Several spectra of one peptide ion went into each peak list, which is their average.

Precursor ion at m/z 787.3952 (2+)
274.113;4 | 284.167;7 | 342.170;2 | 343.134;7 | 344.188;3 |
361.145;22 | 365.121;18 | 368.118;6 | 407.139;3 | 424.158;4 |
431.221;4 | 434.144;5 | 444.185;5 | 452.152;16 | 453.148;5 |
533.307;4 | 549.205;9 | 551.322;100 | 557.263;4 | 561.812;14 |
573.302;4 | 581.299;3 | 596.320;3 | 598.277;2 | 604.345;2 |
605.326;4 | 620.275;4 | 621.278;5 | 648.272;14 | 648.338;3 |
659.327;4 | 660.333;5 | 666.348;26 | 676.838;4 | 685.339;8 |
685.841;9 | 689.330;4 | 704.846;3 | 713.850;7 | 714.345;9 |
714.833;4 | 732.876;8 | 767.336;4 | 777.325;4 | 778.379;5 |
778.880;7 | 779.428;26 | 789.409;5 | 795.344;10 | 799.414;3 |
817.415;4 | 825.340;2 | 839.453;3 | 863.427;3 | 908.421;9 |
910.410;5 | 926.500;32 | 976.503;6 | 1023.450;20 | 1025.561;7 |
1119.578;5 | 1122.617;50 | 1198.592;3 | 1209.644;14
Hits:
- FGC[+57.0215]SPVFLDPGLHK (0.99)
Modifications: carbamidomethylation on C3
Explained intensity: 77%
Bond coverage: 10 of 13
Residues whose order the peaks leave open: P10-L12, H13-K14
Identified fragments:
284.167 → y(2)
344.188 → int(PVF)
365.121 → b(3)
424.158 → a(4)
431.221 → int(SPVF)
434.144 → b(4)-H2O
444.185 → int(C[+57.0215]SPV)
452.152 → b(4)
453.148 → b(4)+i
549.205 → b(5)
551.322 → y(5)
561.812 → y(10)²⁺
596.320 → y(11)-H2O²⁺
605.326 → y(11)²⁺
620.275 → a(6)
648.272 → b(6)
648.338 → y(6)-H2O
666.348 → y(6)
685.339 → y(12)²⁺
685.841 → y(12)²⁺+i
704.846 → y(13)-H2O²⁺
713.850 → y(13)²⁺
714.345 → y(13)²⁺+i
767.336 → a(7)
777.325 → b(7)-H2O
778.379 → precursor-H2O²⁺
778.880 → precursor-NH3²⁺
779.428 → y(7)
795.344 → b(7)
908.421 → b(8)
926.500 → y(8)
1023.450 → b(9)
1025.561 → y(9)
1122.617 → y(10)
1209.644 → y(11)

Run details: The sample was prepared from Zea mays. The experiment used CID for fragmentation.